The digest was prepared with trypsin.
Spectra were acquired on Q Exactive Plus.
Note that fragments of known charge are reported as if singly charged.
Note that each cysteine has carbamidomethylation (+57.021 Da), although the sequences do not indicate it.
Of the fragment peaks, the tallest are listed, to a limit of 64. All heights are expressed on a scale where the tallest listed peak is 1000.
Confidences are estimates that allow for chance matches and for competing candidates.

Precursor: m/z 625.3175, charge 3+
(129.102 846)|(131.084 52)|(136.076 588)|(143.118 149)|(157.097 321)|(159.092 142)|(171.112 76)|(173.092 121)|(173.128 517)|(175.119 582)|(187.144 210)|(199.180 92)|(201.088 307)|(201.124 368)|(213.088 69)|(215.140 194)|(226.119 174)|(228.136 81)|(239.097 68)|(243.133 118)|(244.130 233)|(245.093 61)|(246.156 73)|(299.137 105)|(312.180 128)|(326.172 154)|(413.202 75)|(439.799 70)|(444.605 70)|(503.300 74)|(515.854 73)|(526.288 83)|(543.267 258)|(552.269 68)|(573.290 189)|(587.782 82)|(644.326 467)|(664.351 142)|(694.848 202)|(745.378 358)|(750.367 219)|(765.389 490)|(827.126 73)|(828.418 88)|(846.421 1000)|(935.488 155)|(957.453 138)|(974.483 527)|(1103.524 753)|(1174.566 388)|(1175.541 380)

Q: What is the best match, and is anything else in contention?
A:
- GVSLETLAEQTTANFHR - 0.99

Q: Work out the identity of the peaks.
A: a(2) (129.102), b(2) (157.097), int(TA) (173.092), int(SL-28) (173.128), y(1) (175.119), int(TL-28) (187.144), int(AE) (201.088), int(SL) (201.124), int(TL) (215.140), b(3)-18 (226.119), int(LE) (243.133), b(3) (244.130), y(2) (312.180), y(9)-18^2+ (543.267), y(9)^2+ (552.269), y(4) (573.290), y(10)^2+ (587.782), y(5) (644.326), y(12)^2+ (694.848), y(6) (745.378), y(13)-18^2+ (750.367), y(7)-18 (828.418), y(7) (846.421), y(8)-17 (957.453), y(8) (974.483), y(9) (1103.524), y(10) (1174.566)

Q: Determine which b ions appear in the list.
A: b2 and b3.

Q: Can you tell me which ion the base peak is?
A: At m/z 846.421: y(7), corresponding to the last 7 residues (TTANFHR), charge 1+.